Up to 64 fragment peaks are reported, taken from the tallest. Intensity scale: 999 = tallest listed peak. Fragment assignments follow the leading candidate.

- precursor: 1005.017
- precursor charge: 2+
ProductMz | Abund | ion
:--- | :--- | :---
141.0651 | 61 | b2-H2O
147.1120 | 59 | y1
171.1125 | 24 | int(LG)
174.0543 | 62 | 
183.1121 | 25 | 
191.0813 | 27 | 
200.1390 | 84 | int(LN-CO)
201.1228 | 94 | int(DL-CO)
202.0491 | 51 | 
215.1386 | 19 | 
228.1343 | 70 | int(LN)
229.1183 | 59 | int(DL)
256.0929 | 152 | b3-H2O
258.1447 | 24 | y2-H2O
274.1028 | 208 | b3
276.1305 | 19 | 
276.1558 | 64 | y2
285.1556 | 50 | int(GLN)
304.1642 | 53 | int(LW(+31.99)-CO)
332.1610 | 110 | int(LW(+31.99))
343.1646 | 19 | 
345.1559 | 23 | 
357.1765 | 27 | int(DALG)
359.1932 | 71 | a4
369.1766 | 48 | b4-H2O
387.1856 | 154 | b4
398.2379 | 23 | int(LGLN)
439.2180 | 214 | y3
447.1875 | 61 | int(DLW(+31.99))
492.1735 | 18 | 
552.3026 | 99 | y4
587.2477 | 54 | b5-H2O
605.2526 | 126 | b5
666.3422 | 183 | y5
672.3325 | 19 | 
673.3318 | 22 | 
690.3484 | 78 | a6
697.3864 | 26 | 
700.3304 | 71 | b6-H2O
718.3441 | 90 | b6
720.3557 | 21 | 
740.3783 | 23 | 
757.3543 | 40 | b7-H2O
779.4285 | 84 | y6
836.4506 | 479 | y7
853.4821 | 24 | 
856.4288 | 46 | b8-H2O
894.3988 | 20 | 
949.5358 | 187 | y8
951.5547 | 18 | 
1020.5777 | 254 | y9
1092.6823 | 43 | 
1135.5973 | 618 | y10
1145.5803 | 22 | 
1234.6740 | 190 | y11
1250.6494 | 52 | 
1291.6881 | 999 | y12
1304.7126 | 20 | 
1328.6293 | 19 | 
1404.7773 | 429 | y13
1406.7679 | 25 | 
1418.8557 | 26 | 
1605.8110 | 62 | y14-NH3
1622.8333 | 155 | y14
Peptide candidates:
- GTDLW(+31.99)LGVDALGLNIYEK 90%
Bonds covered: 15 of 17 | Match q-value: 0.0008 | Organism: Homo sapiens | Measured neutral mass: 2008.019 Da

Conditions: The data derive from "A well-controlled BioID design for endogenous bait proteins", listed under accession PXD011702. Sample: Homo sapiens. Sample details: strain: HCT116; material: cells; treatment: doxorubicin and biotin; dose: doxorubicin 1 µM; biotin 50 µM; time: 24 h; medium: McCoy's 5A with dialyzed FBS; extract: streptavidin enrichment of biotinylated proteins. The digestion used trypsin. Acquisition was done on Q Exactive. Multiply charged fragments may be listed at their singly charged m/z, since the data were charge-deconvoluted.